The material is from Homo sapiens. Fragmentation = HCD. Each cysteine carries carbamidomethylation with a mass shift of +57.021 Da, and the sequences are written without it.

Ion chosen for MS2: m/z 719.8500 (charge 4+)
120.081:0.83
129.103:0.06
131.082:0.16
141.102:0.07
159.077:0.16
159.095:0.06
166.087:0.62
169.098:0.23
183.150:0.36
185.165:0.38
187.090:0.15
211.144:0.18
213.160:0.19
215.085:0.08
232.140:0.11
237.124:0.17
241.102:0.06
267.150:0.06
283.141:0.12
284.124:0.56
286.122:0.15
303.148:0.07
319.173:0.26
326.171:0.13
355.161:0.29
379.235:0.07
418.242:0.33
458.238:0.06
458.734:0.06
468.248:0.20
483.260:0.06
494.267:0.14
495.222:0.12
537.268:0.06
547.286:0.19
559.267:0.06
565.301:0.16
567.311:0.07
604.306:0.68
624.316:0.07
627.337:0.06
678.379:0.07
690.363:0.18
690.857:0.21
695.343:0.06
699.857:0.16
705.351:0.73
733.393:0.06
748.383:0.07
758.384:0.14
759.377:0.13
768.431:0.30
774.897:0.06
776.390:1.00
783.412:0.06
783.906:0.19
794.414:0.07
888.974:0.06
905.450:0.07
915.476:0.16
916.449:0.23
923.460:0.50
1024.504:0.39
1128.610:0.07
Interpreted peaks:
  120.081 Imm-F
  131.082 TG-CO internal
  159.077 TG internal
  232.140 y2
  319.173 y3
  418.242 y4
  547.286 y5
  604.306 y6
  705.351 y7
  776.390 y8
  905.450 y9-H2O
  923.460 y9
  1024.504 y10
Peptide call: CNPN[+0.9840]GVGPWKLRCLAQTFATGEVSGR [60%] / CN[+0.9840]PNGVGPWKLRCLAQTFATGEVSGR [25%]
The peaks do not settle the modification site.
Measured neutral mass: 2875.371 Da